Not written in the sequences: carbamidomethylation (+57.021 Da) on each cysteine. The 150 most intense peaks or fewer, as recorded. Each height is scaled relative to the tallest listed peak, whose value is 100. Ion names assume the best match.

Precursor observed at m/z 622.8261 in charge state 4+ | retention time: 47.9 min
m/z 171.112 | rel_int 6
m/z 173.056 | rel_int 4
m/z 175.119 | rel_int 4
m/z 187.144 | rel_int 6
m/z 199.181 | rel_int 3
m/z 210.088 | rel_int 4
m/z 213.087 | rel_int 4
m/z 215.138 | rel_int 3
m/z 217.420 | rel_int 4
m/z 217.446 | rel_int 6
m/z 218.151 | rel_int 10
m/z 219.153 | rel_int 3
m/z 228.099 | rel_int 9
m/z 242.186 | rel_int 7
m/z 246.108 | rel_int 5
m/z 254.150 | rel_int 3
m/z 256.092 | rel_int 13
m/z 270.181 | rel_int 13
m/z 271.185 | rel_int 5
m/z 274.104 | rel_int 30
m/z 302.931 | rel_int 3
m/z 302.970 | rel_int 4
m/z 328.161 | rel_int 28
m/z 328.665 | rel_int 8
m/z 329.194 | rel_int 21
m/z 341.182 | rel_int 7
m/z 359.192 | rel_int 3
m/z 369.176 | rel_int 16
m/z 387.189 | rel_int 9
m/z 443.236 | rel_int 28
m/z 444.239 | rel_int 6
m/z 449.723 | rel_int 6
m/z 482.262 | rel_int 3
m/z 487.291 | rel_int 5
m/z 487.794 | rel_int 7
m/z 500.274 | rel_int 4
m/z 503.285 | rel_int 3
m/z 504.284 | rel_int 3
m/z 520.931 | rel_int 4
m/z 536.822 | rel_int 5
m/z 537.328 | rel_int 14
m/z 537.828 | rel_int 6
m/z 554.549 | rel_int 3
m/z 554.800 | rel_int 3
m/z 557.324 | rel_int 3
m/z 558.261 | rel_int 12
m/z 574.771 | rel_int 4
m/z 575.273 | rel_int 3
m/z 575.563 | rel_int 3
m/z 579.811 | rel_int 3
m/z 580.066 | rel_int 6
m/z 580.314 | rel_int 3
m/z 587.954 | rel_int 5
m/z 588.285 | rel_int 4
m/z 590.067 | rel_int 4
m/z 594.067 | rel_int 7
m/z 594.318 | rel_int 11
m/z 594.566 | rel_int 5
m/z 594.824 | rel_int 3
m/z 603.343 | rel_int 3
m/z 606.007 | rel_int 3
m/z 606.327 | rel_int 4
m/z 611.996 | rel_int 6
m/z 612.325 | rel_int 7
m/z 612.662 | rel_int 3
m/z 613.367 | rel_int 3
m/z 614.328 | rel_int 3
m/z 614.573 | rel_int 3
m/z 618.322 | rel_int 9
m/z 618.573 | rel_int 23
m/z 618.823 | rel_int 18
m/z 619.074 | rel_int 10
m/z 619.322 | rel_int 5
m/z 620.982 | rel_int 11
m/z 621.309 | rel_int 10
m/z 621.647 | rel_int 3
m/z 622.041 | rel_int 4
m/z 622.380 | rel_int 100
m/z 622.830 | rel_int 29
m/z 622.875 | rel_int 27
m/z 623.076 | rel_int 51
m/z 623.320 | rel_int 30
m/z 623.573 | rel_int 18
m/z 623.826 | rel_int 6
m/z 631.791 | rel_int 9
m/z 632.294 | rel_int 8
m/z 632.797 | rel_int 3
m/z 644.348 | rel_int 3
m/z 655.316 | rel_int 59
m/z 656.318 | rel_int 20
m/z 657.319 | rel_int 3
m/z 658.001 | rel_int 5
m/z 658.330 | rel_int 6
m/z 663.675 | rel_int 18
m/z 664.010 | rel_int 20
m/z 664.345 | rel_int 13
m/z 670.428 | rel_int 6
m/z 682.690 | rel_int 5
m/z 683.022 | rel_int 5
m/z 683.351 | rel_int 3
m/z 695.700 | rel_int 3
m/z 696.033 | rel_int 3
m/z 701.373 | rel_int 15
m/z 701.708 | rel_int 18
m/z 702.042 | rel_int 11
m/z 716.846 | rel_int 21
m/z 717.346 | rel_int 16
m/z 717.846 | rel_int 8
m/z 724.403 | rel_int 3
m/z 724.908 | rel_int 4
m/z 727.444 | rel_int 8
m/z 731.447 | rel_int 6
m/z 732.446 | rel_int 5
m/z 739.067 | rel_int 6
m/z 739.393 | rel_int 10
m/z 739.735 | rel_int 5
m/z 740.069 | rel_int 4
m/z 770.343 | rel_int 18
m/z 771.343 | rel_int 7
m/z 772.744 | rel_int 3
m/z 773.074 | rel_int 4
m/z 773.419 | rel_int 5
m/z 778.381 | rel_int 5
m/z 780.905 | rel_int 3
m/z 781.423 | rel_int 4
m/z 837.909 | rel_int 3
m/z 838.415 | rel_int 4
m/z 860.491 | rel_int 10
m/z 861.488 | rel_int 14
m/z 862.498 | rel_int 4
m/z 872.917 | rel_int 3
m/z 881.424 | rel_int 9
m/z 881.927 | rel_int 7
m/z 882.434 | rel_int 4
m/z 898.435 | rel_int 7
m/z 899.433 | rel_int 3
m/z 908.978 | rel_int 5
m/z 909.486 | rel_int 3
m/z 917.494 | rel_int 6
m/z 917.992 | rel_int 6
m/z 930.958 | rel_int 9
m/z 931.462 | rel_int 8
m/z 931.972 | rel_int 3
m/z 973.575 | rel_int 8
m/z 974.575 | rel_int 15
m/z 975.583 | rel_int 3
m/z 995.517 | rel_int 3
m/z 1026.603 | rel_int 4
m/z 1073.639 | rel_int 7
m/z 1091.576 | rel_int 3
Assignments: 171.11 -> GL internal, 173.06 -> b2, 175.12 -> y1, 187.14 -> TI-CO internal, 213.09 -> DP internal, 215.14 -> TI internal, 242.19 -> LK internal, 246.11 -> a3, 256.09 -> b3-H2O, 274.10 -> b3, 328.16 -> y6++, 328.67 -> y6++ isotope, 329.19 -> y3, 341.18 -> KDP internal, 359.19 -> a4, 369.18 -> b4-H2O, 387.19 -> b4, 443.24 -> y4, 444.24 -> y4 isotope, 449.72 -> y8++, 482.26 -> b5-H2O, 500.27 -> b5, 520.93 -> y14+++, 554.55 -> y20++++, 554.80 -> y20++++ isotope, 557.32 -> b11++, 558.26 -> y5, 574.77 -> y10++, 575.27 -> y10++ isotope, 579.81 -> y21++++, 580.07 -> y21++++ isotope, 580.31 -> y21++++ 2nd isotope, 587.95 -> y16+++, 588.29 -> y16+++ isotope, 594.07 -> y22++++, 594.32 -> y22++++ isotope, 594.57 -> y22++++ 2nd isotope, 612.00 -> b17+++, 612.33 -> b17+++ isotope, 612.66 -> b17+++ 2nd isotope, 618.32 -> precursor-H2O++++, 618.57 -> precursor-NH3++++, 618.82 -> precursor-NH3++++ isotope, 619.07 -> precursor-NH3++++ 2nd isotope, 619.32 -> precursor-NH3++++ 3rd isotope, 620.98 -> y17+++, 622.83 -> precursor++++, 623.08 -> precursor++++ isotope, 631.79 -> y11++, 632.29 -> y11++ isotope, 632.80 -> y11++ 2nd isotope, 644.35 -> b18+++, 655.32 -> y6, 656.32 -> y6 isotope, 657.32 -> y6 2nd isotope, 663.68 -> y18+++, 664.01 -> y18+++ isotope, 664.35 -> y18+++ 2nd isotope, 682.69 -> b19+++, 683.02 -> b19+++ isotope, 683.35 -> b19+++ 2nd isotope, 701.37 -> y19+++, 701.71 -> y19+++ isotope, 702.04 -> y19+++ 2nd isotope, 716.85 -> y13++, 717.35 -> y13++ isotope, 717.85 -> y13++ 2nd isotope, 727.44 -> b7, 739.07 -> y20+++, 770.34 -> y7, 771.34 -> y7 isotope, 772.74 -> y21+++, 773.07 -> y21+++ isotope, 837.91 -> y15++, 838.42 -> y15++ isotope, 872.92 -> y16-NH3++, 881.42 -> y16++, 881.93 -> y16++ isotope, 882.43 -> y16++ 2nd isotope, 898.44 -> y8, 899.43 -> y8 isotope, 908.98 -> b17-NH3++, 909.49 -> b17-NH3++ isotope, 917.49 -> b17++, 917.99 -> b17++ isotope, 930.96 -> y17++, 931.46 -> y17++ isotope, 931.97 -> y17++ 2nd isotope
Interpretation: DGTILKVSNKGLNSYKDPDNPGR, firm
Elemental formula: C106H174N32O37 | Calculated mass: 2487.2718 Da | Error: +1.4 ppm | Explained intensity: 64% | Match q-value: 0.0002 | Source protein: Histone acetyltransferase KAT6A (KAT6A, Q92794) | Residues: 57-79 | Organism: Homo sapiens | Order not fixed by the main ion series: S14-Y15, P21-G22

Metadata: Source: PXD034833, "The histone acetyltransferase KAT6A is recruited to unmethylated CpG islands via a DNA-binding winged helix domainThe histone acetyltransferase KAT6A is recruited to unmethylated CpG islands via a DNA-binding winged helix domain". Organism: Homo sapiens. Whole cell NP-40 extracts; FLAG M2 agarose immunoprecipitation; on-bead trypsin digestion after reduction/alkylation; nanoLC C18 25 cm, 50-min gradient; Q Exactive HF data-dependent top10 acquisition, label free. Conditions of this sample: strain: HEK293; material: cells; extract: FLAG immunoprecipitation. The enzyme used for digestion was trypsin. The peptide ions were fragmented by HCD; the mass spectrometer was Q Exactive HF.